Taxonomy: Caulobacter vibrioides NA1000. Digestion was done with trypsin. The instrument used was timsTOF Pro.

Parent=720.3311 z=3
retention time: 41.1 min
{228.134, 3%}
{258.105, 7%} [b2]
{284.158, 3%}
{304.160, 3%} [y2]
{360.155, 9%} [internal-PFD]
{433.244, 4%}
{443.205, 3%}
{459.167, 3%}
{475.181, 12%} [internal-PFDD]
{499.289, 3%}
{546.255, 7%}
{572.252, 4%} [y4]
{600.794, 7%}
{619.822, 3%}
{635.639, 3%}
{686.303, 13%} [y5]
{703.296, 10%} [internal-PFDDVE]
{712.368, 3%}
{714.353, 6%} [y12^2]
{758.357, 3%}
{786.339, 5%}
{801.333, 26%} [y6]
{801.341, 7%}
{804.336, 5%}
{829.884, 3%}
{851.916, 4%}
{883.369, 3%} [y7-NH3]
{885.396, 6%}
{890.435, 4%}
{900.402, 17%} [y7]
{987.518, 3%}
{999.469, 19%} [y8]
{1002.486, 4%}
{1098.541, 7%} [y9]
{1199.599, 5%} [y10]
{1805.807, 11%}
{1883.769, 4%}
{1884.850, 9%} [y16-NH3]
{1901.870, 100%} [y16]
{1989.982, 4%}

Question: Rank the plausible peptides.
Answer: {"EQPFDDVETVVVDNMHER": "99%"}

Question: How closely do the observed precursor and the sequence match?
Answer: m/z (calc) = 720.3285; error = +3.6 ppm.

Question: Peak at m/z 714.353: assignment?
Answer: It is y12^2 at m/z 714.353: the last 12 residues (VETVVVDNMHER), charge 2+.

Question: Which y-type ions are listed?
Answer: y2, y4, y5, y6, y7, y8, y9, y10, y12 and y16.